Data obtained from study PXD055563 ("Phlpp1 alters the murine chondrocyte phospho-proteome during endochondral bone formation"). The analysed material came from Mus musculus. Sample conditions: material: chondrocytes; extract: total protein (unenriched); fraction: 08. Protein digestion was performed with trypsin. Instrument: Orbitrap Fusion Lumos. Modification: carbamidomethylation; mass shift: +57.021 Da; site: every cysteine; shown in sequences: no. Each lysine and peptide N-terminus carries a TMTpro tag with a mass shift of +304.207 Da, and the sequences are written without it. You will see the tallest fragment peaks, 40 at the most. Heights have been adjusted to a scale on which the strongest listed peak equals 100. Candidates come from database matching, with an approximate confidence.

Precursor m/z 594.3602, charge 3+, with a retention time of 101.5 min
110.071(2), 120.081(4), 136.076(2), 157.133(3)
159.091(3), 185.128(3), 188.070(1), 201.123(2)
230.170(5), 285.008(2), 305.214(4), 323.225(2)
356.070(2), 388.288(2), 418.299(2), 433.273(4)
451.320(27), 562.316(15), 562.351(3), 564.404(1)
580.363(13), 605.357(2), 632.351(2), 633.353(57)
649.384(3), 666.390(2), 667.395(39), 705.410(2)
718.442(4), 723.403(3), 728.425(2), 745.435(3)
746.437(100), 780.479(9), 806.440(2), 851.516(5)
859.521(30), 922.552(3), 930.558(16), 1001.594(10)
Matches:
1) QEALLAAISEK | 0.99
Elemental formula: C67[13C]14H139N15[15N]4O24; Calculated monoisotopic mass: 1780.0591 Da; Precursor error: -0.2 ppm; Backbone bonds with an ion: 10 of 10; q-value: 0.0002; Precursor neutral mass: 1780.059 Da; Residues whose order the peaks leave open: none
Peak labels: 746.437 b4 | 633.353 b3 | 667.395 y3 | 859.521 b5 | 451.320 y1 | 930.558 b6 | 562.316 b2 | 580.363 y2 | 1001.594 b7 | 780.479 y4 | 851.516 y5 | 433.273 b1 | 718.442 a4 | 305.214 whole tag | 157.133 internal AL-28 | 562.351 y2-18 | 185.128 internal AL | 649.384 y3-18 | 922.552 y6 | 728.425 b4-18 | 201.123 internal IS | 666.390 y10-17(2+) | 605.357 a3